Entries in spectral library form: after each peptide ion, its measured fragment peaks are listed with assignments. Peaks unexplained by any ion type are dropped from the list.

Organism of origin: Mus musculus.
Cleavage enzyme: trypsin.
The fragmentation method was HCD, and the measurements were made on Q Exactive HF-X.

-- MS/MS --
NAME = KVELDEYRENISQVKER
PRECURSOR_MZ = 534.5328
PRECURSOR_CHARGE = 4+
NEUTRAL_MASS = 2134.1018
175.1188 : 497 (y1)
304.1614 : 177 (y2)
373.7135 : 91 (y6^2)
432.2585 : 495 (y3)
530.2760 : 181 (prec-17^4)
531.3255 : 454 (y4)
638.8088 : 267 (b10^2)
642.3556 : 999 (y5-17)
659.3813 : 274 (y5)
746.4131 : 382 (y6)
775.9018 : 162 (y12^2)
833.4162 : 319 (y13^2)
889.9506 : 431 (y14^2)
945.9720 : 69 (y15-17^2)
954.4763 : 136 (y15^2)
P(correct): 99%

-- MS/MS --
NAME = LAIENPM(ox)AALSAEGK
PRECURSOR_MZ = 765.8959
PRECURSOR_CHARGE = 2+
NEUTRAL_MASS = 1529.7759
129.1024 : 721 (y1-18)
157.1336 : 346 (a2)
185.1285 : 750 (b2)
204.1344 : 294 (y2)
243.1329 : 298 (int IE)
298.2123 : 296 (b3)
314.1717 : 156 (int AIE)
333.1783 : 92 (y3)
357.1772 : 243 (int IEN)
404.2134 : 144 (y4)
427.2558 : 158 (b4)
428.2126 : 148 (int AIEN)
491.2463 : 332 (y5)
495.7500 : 669 (y10^2)
500.2549 : 73 (int PM(ox)AAL)
541.3004 : 90 (b5)
552.7693 : 90 (y11^2)
604.3308 : 228 (y6)
675.3683 : 220 (y7)
746.4028 : 217 (y8)
893.4473 : 121 (y9)
926.4930 : 549 (y10-64)
990.4931 : 999 (y10)
1104.5341 : 313 (y11)
1169.5750 : 117 (y12-64)
1233.5779 : 216 (y12)
P(correct): 99%

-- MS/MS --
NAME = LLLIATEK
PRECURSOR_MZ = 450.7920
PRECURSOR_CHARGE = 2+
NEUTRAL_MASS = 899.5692
84.0813 : 104 (K-17 immonium)
86.0969 : 999 (L/I immonium)
129.1023 : 130 (y1-18)
147.1127 : 133 (y1)
199.1805 : 403 (a2)
227.1754 : 146 (b2)
377.2030 : 46 (y3)
448.2387 : 64 (y4)
561.3234 : 52 (y5)
674.4070 : 106 (y6)
787.4922 : 20 (y7)
P(correct): 99%